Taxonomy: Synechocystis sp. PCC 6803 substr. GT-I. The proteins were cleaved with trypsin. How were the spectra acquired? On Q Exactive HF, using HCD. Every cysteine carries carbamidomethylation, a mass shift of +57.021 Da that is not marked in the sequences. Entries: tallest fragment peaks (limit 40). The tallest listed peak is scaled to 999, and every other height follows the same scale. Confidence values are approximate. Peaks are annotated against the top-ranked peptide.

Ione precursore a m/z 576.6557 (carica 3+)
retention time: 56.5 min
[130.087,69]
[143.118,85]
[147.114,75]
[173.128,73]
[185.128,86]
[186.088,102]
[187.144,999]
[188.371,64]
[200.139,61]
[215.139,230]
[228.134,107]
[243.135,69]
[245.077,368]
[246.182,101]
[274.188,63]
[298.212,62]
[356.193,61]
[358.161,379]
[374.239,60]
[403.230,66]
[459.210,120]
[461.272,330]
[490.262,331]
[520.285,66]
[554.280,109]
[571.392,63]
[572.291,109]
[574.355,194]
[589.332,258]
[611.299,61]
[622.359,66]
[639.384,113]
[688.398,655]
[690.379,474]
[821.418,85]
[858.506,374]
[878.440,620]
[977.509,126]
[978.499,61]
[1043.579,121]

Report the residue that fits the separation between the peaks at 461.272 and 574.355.
A gap of 113.083 fits leucine or isoleucine (L/I), residue mass 113.084.

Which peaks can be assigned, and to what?
y_1+ = 147.114 | y_2+ = 246.182 | y_3+ = 374.239 | y_4+ = 461.272 | y_5+ = 574.355 | y_6+ = 688.398 | y_8+ = 858.506 | y_10+ = 1043.579 | b_2+ = 215.139 | b_4+ = 459.210 | b_5+ = 572.291 | y_1-NH3+ = 130.087 | b_5-H2O+ = 554.280 | a_2+ = 187.144 | GQ internal = 186.088 | LN-CO internal = 200.139 | LN internal = 228.134 | EL internal = 243.135 | DE internal = 245.077 | LGQG internal = 356.193 | IDE internal = 358.161

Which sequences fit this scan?
TIDELLGQGLNLSQVK
Reliability: 99%
Competing matches: none close
Looks chimeric with: IALVNAGIVGMTVSEVR, charge 3, m/z 576.99; its peaks: b_2+ = 185.128 | y_2+ = 274.188 | b_3+ = 298.212 | y_3+ = 403.230 | y_4+ = 490.262 | y_5+ = 589.332 | b_7+ = 639.384 | y_6+ = 690.379 | y_7+ = 821.418 | y_8+ = 878.440 | y_9+ = 977.509